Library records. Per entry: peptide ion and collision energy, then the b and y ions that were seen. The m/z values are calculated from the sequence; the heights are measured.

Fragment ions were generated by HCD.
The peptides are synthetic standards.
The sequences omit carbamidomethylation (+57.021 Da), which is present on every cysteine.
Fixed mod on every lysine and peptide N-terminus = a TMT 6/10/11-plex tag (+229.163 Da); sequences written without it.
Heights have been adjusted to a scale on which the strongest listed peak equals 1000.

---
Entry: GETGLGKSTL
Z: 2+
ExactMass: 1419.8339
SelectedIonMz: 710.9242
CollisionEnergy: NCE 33
ions:
  287.1917: 230  # b1
  416.2343: 720  # b2
  517.2819: 320  # b3
  551.3370: 780  # b7(2+)
  574.3034: 230  # b4
  594.8531: 780  # b8(2+)
  645.3769: 1000  # b9(2+)
  677.4395: 90  # y4
  687.3875: 390  # b5
  734.4610: 490  # y5
  744.4089: 90  # b6
  847.5450: 120  # y6
  904.5665: 250  # y7
  1005.6142: 330  # y8

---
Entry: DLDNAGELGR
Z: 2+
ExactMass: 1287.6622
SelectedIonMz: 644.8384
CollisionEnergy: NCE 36
ions:
  175.1190: 291  # y1
  232.1404: 63  # y2
  345.1971: 228  # b1
  345.2245: 240  # y3
  458.2812: 101  # b2
  531.2885: 76  # y5
  573.3082: 633  # b3
  602.3256: 101  # y6
  687.3511: 266  # b4
  716.3686: 772  # y7
  758.3882: 190  # b5
  815.4097: 240  # b6
  831.3955: 152  # y8
  944.4523: 1000  # b7
  1057.5364: 114  # b8
  1114.5577: 139  # b9

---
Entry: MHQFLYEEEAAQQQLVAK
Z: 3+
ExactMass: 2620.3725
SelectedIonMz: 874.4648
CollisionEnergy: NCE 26
ions:
  313.6677: 20  # b3(2+)
  361.2107: 20  # b1
  376.2757: 380  # y1
  387.2019: 50  # b4(2+)
  443.7440: 70  # b5(2+)
  447.3128: 1000  # y2
  458.2949: 40  # y6(2+)
  498.2696: 70  # b2
  522.3242: 40  # y7(2+)
  525.2756: 60  # b6(2+)
  546.3813: 890  # y3
  557.8427: 20  # y8(2+)
  589.7969: 120  # b7(2+)
  626.3282: 60  # b3
  654.3182: 260  # b8(2+)
  659.4653: 570  # y4
  718.8395: 620  # b9(2+)
  754.3581: 780  # b10(2+)
  773.3966: 60  # b4
  787.5239: 430  # y5
  789.8766: 390  # b11(2+)
  853.9059: 350  # b12(2+)
  886.4807: 140  # b5
  915.5825: 310  # y6
  917.9352: 330  # b13(2+)
  981.9645: 480  # b14(2+)
  1038.5066: 340  # b15(2+)
  1043.6411: 160  # y7
  1049.5439: 100  # b6
  1088.0408: 120  # b16(2+)
  1114.6782: 90  # y8
  1123.5593: 40  # b17(2+)
  1178.5865: 70  # b7
  1185.7153: 20  # y9
  1307.6292: 40  # b8
  1436.6718: 50  # b9
  1507.7089: 50  # b10
  1578.7460: 60  # b11

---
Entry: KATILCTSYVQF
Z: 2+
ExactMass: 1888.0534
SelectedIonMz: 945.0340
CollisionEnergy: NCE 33
ions:
  166.0863: 40  # y1
  294.1448: 110  # y2
  393.2133: 20  # y3
  573.3595: 310  # b6(2+)
  587.4281: 80  # b1
  623.8833: 400  # b7(2+)
  667.3994: 1000  # b8(2+)
  748.9310: 440  # b9(2+)
  759.5129: 90  # b3
  798.4652: 340  # b10(2+)
  862.4945: 120  # b11(2+)
  872.5970: 150  # b4
  985.6810: 150  # b5
  1145.7117: 60  # b6
  1246.7594: 60  # b7
  1333.7914: 100  # b8
  1496.8547: 60  # b9
  1595.9231: 40  # b10